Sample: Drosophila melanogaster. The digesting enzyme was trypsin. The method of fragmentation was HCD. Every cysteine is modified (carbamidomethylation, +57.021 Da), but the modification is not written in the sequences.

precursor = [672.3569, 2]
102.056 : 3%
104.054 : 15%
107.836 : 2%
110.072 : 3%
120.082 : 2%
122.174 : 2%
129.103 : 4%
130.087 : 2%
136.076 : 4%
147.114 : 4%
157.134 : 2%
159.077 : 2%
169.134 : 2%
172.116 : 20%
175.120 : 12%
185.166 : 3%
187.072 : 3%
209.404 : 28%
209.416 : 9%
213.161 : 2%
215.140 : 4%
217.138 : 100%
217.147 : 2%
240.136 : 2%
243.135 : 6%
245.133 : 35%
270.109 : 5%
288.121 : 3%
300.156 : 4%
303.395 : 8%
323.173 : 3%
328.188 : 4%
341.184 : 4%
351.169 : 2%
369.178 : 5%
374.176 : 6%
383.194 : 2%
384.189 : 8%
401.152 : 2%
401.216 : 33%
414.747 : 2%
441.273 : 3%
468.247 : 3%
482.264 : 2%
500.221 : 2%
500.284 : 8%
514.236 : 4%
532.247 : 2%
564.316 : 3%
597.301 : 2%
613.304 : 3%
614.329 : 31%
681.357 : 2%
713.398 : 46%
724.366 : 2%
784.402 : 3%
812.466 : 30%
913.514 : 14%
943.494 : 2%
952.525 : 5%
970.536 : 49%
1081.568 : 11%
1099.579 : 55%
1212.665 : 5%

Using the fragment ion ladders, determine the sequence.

With m/z 672.3569 and charge 2+, the precursor has a neutral mass of 1342.699 Da.

The y series is read from the C-terminus and starts from water plus a proton (19.018):
y1 175.120: +156.102 = R
y3 401.216: +226.096 = a gap consistent with E + P
y4 500.284: +99.068 = V
y5 614.329: +114.045 = N
y6 713.398: +99.069 = V
y7 812.466: +99.068 = V
y8 913.514: +101.048 = T
y9 970.536: +57.022 = G
y10 1099.579: +129.043 = E
y11 1212.665: +113.086 = L/I
Mass difference, last y ion to MH+: 131.04 = M

b ions: N-terminus first, starting mass one proton (1.007):
b2 245.133: +244.126 = a gap consistent with F + P, or L/I + M
b3 374.176: +129.043 = E
b5 532.247: +158.071 = a gap consistent with A + S, or G + T
b? 943.494: +411.247 = a stretch of undetermined residues
Final b -> MH+ less water: 382.20 = a stretch of undetermined residues

From these steps alone: MLEGTVVNV{226.096}R. Leu and Ile weigh the same, so both are written L.

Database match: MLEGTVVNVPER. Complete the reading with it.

- PE: calculated 226.095, observed 226.096
Whole peptide: calculated 1342.691 Da, measured 1342.699.

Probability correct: 0.99
Peaks accounted for:
immonium E: 102.056
immonium M: 104.054
GT internal: 159.077
y1: 175.120
EG internal: 187.072
LE-28 internal: 215.140
a2: 217.138
LE internal: 243.135
b2: 245.133
EGT-18 internal: 270.109
EGT internal: 288.121
LEG internal: 300.156
b3: 374.176
y3-17: 384.189
y3: 401.216
y4: 500.284
b5-18: 514.236
b5: 532.247
y5-17: 597.301
b6-18: 613.304
y5: 614.329
y6: 713.398
y7: 812.466
y8: 913.514
b9: 943.494
y9-18: 952.525
y9: 970.536
y10-18: 1081.568
y10: 1099.579
y11: 1212.665